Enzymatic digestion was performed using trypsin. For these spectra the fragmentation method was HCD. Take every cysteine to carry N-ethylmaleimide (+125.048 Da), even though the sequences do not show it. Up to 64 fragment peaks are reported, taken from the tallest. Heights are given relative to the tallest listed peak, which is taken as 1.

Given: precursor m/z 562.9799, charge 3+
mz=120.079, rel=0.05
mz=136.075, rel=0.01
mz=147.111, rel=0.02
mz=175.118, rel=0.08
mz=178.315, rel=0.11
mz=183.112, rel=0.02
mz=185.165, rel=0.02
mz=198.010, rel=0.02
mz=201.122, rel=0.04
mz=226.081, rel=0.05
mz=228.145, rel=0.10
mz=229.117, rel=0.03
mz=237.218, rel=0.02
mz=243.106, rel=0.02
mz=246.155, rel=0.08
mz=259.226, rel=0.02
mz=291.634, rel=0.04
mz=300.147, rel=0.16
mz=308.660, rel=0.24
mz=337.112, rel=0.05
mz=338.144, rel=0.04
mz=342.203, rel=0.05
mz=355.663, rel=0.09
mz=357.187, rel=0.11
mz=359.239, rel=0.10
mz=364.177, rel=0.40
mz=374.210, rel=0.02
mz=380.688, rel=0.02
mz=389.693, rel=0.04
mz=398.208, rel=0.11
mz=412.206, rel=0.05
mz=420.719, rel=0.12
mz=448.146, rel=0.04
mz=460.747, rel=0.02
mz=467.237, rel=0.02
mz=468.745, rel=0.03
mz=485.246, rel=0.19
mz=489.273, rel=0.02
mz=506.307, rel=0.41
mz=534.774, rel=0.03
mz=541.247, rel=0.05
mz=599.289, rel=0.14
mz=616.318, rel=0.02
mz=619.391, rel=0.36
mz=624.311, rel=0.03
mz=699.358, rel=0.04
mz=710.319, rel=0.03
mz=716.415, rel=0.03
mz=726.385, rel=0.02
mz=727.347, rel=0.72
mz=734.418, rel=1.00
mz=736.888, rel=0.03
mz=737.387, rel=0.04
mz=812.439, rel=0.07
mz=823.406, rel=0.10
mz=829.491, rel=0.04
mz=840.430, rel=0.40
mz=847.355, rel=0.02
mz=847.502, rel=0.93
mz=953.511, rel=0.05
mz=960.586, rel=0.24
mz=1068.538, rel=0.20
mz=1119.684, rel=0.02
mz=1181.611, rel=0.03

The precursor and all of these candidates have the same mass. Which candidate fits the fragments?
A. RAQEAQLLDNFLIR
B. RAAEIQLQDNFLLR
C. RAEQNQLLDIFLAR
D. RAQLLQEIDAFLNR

Option: C; peptide: RAEQNQLLDIFLAR. How many b and y ions match? 3 for A, 2 for B, 20 for C and 2 for D.

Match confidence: 99%
Fragment assignments: {"120.079": "imm. F", "175.118": "y1", "201.122": "int LD-CO", "228.145": "b2", "229.117": "int LD", "243.106": "int QN", "246.155": "y2", "291.634": "b5-NH3++", "300.147": "b5++", "342.203": "int LLD", "355.663": "b6-NH3++", "357.187": "b3", "359.239": "y3", "364.177": "b6++", "412.206": "b7-NH3++", "420.719": "b7++", "467.237": "b4-H2O", "468.745": "b8-NH3++", "485.246": "b4", "489.273": "int LDIF", "506.307": "y4", "534.774": "b9++", "599.289": "b5", "619.391": "y5", "710.319": "b6-NH3", "727.347": "b6", "734.418": "y6", "812.439": "a7", "823.406": "b7-NH3", "829.491": "y7-H2O", "840.430": "b7", "847.502": "y7", "953.511": "b8", "960.586": "y8", "1068.538": "b9"}